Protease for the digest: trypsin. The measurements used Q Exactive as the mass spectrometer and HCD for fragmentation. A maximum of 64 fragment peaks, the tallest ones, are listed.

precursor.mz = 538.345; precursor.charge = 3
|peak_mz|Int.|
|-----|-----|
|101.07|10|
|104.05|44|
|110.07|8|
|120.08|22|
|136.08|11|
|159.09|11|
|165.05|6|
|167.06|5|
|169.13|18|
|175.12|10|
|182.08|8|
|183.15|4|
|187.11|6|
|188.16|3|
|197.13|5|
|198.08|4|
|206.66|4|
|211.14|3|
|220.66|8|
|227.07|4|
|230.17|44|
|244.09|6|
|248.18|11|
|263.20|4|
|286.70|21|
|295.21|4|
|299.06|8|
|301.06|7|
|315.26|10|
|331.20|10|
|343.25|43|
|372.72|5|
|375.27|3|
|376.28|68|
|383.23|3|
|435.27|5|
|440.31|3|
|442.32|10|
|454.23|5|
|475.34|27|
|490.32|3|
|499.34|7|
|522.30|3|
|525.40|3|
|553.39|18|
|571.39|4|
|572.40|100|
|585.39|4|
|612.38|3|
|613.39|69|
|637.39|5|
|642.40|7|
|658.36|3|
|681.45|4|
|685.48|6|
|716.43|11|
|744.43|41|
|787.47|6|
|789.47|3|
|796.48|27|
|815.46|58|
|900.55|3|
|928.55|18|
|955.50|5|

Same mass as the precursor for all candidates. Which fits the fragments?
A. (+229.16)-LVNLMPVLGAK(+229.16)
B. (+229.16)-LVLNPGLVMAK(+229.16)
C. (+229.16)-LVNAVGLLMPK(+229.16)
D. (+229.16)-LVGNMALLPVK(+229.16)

Answer: D, (+229.16)-LVGNMALLPVK(+229.16).

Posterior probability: 0.99
Fragment assignments:
ion	m/z
y3	572.40
b4	613.39
y1	376.28
b6	815.46
intact tag	230.17
imm(M)	104.05
b1	343.25
b5	744.43
y2	475.34
y3++	286.70
internal PV-CO	169.13
b7	928.55
a5	716.43
b2	442.32
a1	315.26
b3	499.34
y4	685.48
a6	787.47
internal PV	197.13
internal LP-CO	183.15
a4	585.39
a7	900.55
internal LP	211.14